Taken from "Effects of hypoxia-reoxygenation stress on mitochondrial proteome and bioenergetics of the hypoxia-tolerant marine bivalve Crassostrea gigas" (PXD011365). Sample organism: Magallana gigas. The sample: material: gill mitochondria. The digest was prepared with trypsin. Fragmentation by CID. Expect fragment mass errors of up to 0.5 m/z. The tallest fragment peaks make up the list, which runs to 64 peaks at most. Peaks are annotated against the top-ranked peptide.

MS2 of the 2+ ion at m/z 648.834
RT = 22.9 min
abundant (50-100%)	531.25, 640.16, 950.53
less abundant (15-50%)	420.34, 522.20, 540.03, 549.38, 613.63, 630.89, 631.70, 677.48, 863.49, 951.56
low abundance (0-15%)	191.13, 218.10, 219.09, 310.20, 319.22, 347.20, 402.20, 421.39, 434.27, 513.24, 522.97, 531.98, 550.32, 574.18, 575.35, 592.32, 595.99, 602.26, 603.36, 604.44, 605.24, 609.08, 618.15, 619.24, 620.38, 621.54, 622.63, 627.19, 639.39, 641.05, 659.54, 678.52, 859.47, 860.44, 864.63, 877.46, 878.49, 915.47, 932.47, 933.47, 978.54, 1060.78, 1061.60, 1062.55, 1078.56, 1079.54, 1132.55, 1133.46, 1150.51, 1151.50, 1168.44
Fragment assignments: {"218.10": "y(2) +AK", "420.34": "y(4) +TT", "549.38": "y(5) +E", "677.48": "y(6) +K", "863.49": "y(7) +W", "950.53": "y(8) +S", "1078.56": "y(9) +Q", "540.03": "y(9)^2", "613.63": "y(10)^2 +F", "219.09": "b(2) +AF", "347.20": "b(3) +Q", "434.27": "b(4) +S", "620.38": "b(5) +W", "877.46": "b(7) +KE", "978.54": "b(8) +T", "1150.51": "b(10) +TA", "402.20": "y(4)-18", "932.47": "y(8)-18", "602.26": "b(5)-18", "859.47": "b(7)-18", "1132.55": "b(10)-18", "191.13": "a(2)", "592.32": "a(5)", "640.16": "precursor-18^2", "421.39": "y(4) iso1", "550.32": "y(5) iso1", "678.52": "y(6) iso1", "864.63": "y(7) iso1", "878.49": "b(7) iso1", "951.56": "y(8) iso1", "1151.50": "b(10) iso1"}
Candidate: AFQSWKETTAK
Confidence: confident, 99%
Modified residues: none | Chemical formula: C59H89N15O18 | Explained intensity: 61% | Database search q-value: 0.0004